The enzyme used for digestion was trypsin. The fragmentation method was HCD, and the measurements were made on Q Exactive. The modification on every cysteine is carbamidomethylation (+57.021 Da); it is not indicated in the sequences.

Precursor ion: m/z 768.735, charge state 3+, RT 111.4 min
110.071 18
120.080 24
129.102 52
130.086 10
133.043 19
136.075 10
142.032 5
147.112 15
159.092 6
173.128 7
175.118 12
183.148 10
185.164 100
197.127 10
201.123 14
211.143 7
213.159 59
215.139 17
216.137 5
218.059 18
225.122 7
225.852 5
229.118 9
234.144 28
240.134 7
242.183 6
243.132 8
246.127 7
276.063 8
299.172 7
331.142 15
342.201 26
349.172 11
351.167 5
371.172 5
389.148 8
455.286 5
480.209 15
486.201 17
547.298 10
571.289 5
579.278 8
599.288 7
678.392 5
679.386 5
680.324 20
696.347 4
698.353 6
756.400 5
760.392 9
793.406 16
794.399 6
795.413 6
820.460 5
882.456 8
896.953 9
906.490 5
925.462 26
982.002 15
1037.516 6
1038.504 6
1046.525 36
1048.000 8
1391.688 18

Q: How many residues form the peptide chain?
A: A total of 20 residues.

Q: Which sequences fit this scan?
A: LVELGCIKPLCDLLTVMDSK (confidence 99%)

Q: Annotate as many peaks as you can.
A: y1 at 147.112, y2 at 234.144, y3 at 349.172, y4 at 480.209, y5 at 579.278, y6 at 680.324, y7 at 793.406, y8 at 906.490, y12 at 1391.688, y12^2 at 696.347, y13^2 at 760.392, y15^2 at 896.953, y16^2 at 925.462, y17^2 at 982.002, y18^2 at 1046.525, b2 at 213.159, b3 at 342.201, b4 at 455.286, b13^2 at 756.400, y1-18 at 129.102, y1-17 at 130.086, y2-18 at 216.137, y18-18^2 at 1037.516, a2 at 185.164, internal-TV-28 at 173.128, internal-PL-28 at 183.148, internal-LT-18 at 197.127, internal-TV at 201.123, internal-PL at 211.143, internal-LT at 215.139, internal-GC at 218.059, internal-EL-18 at 225.122, internal-VE at 229.118, internal-IK at 242.183, internal-EL at 243.132, internal-CD at 276.063, internal-LGC at 331.142, internal-PLC at 371.172, internal-LCD at 389.148, internal-PLCD at 486.201, immonium C(cam) at 133.043

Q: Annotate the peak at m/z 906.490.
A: m/z 906.490 represents y8, namely the last 8 residues (LLTVMDSK), charge 1+.